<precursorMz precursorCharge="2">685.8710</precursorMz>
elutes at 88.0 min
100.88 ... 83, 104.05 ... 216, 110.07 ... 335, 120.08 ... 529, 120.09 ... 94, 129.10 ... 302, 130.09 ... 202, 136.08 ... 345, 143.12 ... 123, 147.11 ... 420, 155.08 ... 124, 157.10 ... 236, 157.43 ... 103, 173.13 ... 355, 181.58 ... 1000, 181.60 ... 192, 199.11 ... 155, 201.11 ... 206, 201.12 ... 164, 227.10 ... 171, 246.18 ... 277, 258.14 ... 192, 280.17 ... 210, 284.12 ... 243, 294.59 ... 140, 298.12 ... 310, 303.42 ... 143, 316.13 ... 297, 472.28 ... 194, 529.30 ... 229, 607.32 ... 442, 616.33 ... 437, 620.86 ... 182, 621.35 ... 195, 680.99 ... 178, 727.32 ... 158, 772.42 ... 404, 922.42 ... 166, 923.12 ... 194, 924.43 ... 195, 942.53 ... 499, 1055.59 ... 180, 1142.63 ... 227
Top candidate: MPSLGIGVSGPEVK (secure, 99%)
Mods: none
Formula: C60H103N15O19S
Calculated mass: 1369.7275 Da
Share of listed intensity explained: 42%
From protein: Periaxin (PRX, Q9BXM0)
Protein positions: 422-435
Species: Homo sapiens
Observed mass: 1369.727 Da
Residues the ladder does not order: M1-P2, G5-I6, G7-V8, P11-E12
Interpreted peaks:
y1	147.11
y2	246.18
y4	472.28
y5	529.30
y6	616.33
y8	772.42
y10	942.53
y12	1142.63
b3	316.13
y1-H2O	129.10
y1-NH3	130.09
b3-H2O	298.12
a2	201.11
int. SLG	258.14
int. GPE	284.12
imm. M	104.05

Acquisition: Organism: Homo sapiens. Recorded for this sample: material: sural nerve tissue, fresh frozen; extract: RIPA buffer then 8 M urea, Bullet Blender; dose: 4700 µg tissue. Proteolysis was carried out with trypsin. Acquired on Orbitrap Eclipse with HCD.